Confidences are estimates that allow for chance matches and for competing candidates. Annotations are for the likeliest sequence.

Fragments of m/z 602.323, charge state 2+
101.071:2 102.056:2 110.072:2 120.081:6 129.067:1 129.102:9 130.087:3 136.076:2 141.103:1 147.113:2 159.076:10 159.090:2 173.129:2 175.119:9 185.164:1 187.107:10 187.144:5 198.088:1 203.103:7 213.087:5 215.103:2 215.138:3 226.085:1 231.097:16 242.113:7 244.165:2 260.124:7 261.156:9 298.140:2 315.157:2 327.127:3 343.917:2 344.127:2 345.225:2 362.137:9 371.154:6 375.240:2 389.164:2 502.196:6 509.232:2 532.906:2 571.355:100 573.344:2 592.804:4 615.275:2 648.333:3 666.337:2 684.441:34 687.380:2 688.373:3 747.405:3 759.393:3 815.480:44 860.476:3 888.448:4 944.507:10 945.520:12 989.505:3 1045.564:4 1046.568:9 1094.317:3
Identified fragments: 175.119 y1, 571.355 y5, 684.441 y6, 815.480 y7, 1045.564 y9, 159.076 b2, 260.124 b3, 389.164 b4, 242.113 b3-H2O, 371.154 b4-H2O, 502.196 b5-H2O, 615.275 b6-H2O, 203.103 internal TE-CO, 213.087 internal TE-H2O, 231.097 internal TE, 344.127 internal TEM-H2O, 362.137 internal TEM, 102.056 immonium E
Putative peptide: SATEMLPVTVR [high]
PTMs: none | Calculated mass: 1202.6329 Da | Intensity explained: 64% | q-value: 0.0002 | From protein: Uncharacterized protein, isoform B (Dmel\CG15824, Q9VPV1) | Location: 587-597 | Observed mass: 1202.631 Da | Order not shown by the fragments: S1-A2, P7-V10

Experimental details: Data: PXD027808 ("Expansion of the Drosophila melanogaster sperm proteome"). Source species: Drosophila melanogaster. Sperm in LDS buffer with reducing agent, 1D SDS-PAGE, in-gel trypsin digestion; nano C18 EASY-spray column, 120 min acetonitrile gradient; Q Exactive, data-dependent Top 20 MS/MS. The sample: strain: w1118; material: sperm from seminal vesicles; time: 7 days old; medium: cornmeal medium. Peptides were generated by digestion with trypsin. The mass spectrometer used for acquisition was Q Exactive.